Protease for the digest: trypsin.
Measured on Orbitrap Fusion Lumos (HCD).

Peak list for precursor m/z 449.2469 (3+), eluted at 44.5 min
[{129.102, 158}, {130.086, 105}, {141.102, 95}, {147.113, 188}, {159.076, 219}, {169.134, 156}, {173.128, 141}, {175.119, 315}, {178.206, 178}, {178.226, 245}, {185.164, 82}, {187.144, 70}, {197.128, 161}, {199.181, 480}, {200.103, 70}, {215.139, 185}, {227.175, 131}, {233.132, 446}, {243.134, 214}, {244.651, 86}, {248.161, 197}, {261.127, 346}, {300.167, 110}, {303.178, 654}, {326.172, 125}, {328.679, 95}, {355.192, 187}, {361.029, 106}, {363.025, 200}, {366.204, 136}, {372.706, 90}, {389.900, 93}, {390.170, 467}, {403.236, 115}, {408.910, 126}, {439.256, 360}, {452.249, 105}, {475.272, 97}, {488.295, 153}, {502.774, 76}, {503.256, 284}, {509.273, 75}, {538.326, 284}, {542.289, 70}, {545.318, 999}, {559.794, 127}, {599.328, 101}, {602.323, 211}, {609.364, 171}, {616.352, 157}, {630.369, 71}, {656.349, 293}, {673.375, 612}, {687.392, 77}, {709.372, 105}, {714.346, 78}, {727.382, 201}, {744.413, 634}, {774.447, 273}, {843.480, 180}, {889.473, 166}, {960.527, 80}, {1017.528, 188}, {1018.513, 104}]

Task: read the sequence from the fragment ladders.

Precursor record: m/z 449.2469 | charge 3+ | neutral mass 1344.719 Da.

y series, reading in from the C-terminus, initial value water plus a proton (19.018):
y1 175.119: +156.101 = R
y2 303.178: +128.059 = Q
y? 545.318: +242.140 = a gap that fits E + L/I, or K + N (order open)
y? 673.375: +128.057 = Q
y? 744.413: +71.038 = A
y? 843.480: +99.067 = V
The whole peptide (MH+) lies 502.25 above the last y ion, matching a gap that this step does not resolve

Beginning at a proton (1.007), read the b ions from the N-terminus:
b2 261.127: +260.120 = a gap that fits L/I + M(+15.99), or P + Y (order open)
b3 390.170: +129.043 = E
b4 503.256: +113.086 = L/I
b5 602.323: +99.067 = V

Partial sequence: [gap 260.120]ELVAQ[gap 242.140]QR. Any L could be I.

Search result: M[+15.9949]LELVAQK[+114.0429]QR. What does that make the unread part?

260.120 Da is M[+15.9949]L, whose residues add up to 260.119.
242.140 Da is K[+114.0429], whose residues add up to 242.138.
The whole peptide comes to 1344.718 Da, against 1344.719 measured.

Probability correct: 0.99
Peaks accounted for: 545.318 y3; 303.178 y2; 744.413 y5; 673.375 y4; 390.170 b3; 233.132 a2; 439.256 b4-CH4SO; 261.127 b2; 175.119 y1; 656.349 y4-NH3; 538.326 b5-CH4SO; 503.256 b4; 243.134 int. LE; 602.323 b5; 727.382 y5-NH3; 215.139 int. LE-CO; 843.480 y6; 609.364 b6-CH4SO; 197.128 b2-CH4SO; 326.172 b3-CH4SO; 328.679 y4-NH3++; 372.706 y5++; 200.103 int. AQ